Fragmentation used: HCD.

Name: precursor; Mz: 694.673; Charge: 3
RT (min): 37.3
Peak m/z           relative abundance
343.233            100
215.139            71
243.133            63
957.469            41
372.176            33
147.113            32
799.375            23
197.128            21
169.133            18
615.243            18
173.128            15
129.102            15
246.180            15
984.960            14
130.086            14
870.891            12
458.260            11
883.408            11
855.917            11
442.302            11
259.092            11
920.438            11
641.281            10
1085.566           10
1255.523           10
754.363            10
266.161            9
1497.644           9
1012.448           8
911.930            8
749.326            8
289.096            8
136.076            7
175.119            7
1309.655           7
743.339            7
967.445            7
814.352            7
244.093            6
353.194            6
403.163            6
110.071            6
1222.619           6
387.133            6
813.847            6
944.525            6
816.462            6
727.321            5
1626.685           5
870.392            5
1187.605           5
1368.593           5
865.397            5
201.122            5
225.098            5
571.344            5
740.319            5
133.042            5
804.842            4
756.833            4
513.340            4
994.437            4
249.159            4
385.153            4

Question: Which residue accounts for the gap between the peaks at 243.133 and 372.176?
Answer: The gap amounts to 129.043; the matching residue is glutamate (E) at residue mass 129.043.

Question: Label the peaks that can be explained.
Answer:
| m/z | ion |
|---|---|
| 147.113 | y1 +K |
| 246.180 | y2 +V |
| 343.233 | y3 +P |
| 458.260 | y4 +D |
| 571.344 | y5 +I |
| 957.469 | y8 +PC[Carbamidomethyl]E |
| 1085.566 | y9 +K |
| 1222.619 | y10 +H |
| 1309.655 | y11 +S |
| 799.375 | y13²⁺ +C[Carbamidomethyl]Q |
| 855.917 | y14²⁺ +I |
| 920.438 | y15²⁺ +E |
| 984.960 | y16²⁺ +E |
| 243.133 | b2 +IE |
| 372.176 | b3 +E |
| 870.392 | b14²⁺ |
| 129.102 | y1-H2O |
| 130.086 | y1-NH3 |
| 911.930 | y15-NH3²⁺ |
| 215.139 | a2 |
| 169.133 | internal-PV-CO |
| 197.128 | internal-PV |
| 225.098 | internal-SH |
| 259.092 | internal-EE |
| 266.161 | internal-HK |
| 289.096 | internal-C[Carbamidomethyl]Q |
| 353.194 | internal-SHK |
| 385.153 | internal-EIC[Carbamidomethyl]-H2O |
| 387.133 | internal-PC[Carbamidomethyl]E |
| 403.163 | internal-EIC[Carbamidomethyl] |
| 615.243 | internal-PC[Carbamidomethyl]EID |
| 110.071 | H immonium |
| 133.042 | C(cam) immonium |

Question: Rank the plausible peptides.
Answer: IEEIC[Carbamidomethyl]QSHKPC[Carbamidomethyl]EIDPVK - 99%

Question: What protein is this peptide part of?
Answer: Ras GTPase-activating protein 3 (RASA3, Q14644), residues 400 to 416.

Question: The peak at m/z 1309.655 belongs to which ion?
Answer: m/z 1309.655 is assigned as y11, that is, the last 11 residues (SHKPCEIDPVK), charge 1+.

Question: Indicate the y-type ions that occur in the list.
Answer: y1, y2, y3, y4, y5, y8, y9, y10, y11, y13, y14, y15 and y16.